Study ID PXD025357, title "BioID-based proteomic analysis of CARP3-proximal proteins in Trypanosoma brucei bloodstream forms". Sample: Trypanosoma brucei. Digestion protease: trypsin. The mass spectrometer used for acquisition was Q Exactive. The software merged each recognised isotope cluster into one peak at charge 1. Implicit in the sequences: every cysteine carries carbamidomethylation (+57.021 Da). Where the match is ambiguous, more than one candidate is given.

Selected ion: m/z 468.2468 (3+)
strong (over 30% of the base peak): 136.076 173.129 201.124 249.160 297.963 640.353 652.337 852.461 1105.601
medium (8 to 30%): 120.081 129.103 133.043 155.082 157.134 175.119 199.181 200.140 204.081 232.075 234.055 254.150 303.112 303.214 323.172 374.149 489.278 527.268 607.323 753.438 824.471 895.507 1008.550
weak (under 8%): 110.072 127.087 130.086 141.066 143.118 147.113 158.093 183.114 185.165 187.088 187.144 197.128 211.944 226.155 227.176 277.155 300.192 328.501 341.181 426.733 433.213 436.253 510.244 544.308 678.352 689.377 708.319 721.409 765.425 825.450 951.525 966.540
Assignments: 175.119 -> y1 +R, 527.268 -> y4 +NTH, 640.353 -> y5 +L, 753.438 -> y6 +I, 824.471 -> y7 +A, 895.507 -> y8 +A, 966.540 -> y9 +A, 277.155 -> b2 +YI, 158.093 -> y1-17, 510.244 -> y4-17, 249.160 -> a2, 303.112 -> int(CAA), 374.149 -> int(CAAA), 110.072 -> imm(H), 133.043 -> imm(C(cam)), 136.076 -> imm(Y)
Likeliest peptide: YICAAAILNTHR - 99%
Modified residues: only the fixed ones
Monoisotopic mass: 1401.7187 Da
Precursor error: -0.1 ppm
Matched intensity: 30%
Bond coverage: 8 of 11
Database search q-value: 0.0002
Source protein: Eukaryotic translation initiation factor 3 subunit E (Tb11.01.3420, Q383C1)
Residues: 257-268
Taxon: Trypanosoma brucei
Precursor neutral mass: 1401.719 Da
Order not fixed by the main ion series: Y1-I2, N9-H11